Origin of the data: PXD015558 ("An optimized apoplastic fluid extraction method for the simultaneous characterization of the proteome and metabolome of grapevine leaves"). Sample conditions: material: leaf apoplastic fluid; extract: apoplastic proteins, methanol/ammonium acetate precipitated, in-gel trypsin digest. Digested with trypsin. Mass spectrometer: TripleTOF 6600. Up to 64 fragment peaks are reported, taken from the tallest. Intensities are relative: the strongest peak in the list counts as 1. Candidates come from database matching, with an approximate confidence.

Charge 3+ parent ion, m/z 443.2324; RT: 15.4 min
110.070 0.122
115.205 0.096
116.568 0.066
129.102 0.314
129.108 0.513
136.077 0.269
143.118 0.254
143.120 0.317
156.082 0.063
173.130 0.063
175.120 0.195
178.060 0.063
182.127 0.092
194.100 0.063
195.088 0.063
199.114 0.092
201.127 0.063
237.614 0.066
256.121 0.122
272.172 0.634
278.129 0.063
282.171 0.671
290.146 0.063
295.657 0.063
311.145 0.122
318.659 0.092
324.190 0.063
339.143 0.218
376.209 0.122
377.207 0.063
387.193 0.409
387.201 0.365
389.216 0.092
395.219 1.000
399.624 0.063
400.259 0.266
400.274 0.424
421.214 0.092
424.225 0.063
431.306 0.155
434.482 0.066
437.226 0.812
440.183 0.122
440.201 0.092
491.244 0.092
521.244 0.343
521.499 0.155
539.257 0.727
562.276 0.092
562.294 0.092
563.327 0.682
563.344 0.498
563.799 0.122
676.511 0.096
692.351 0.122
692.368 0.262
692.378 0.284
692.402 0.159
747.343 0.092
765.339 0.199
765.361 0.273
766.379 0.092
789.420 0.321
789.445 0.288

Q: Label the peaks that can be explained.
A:
* 175.120 = y1 +R
* 272.172 = y2 +P
* 400.259 = y3 +K
* 563.327 = y4 +Y
* 282.171 = y4(2+)
* 692.368 = y5 +E
* 789.420 = y6 +P
* 395.219 = y6(2+)
* 563.799 = y9(2+) +HTV
* 376.209 = y9(3+)
* 424.225 = y11(3+) +SG
* 339.143 = b4
* 440.183 = b5 +T
* 539.257 = b6 +V
* 318.659 = b7(2+) +P
* 765.361 = b8 +E
* 521.244 = b6-H2O
* 747.343 = b8-H2O
* 311.145 = a4
* 437.226 = precursor-H2O(3+)
* 173.130 = internal TV-CO
* 195.088 = internal GH
* 201.127 = internal TV
* 389.216 = internal YKP
* 421.214 = internal EYK
* 110.070 = immonium H
* 136.077 = immonium Y

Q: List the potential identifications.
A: GSGHTVPEYKPR
Reliability: 99%
Other contenders: nothing close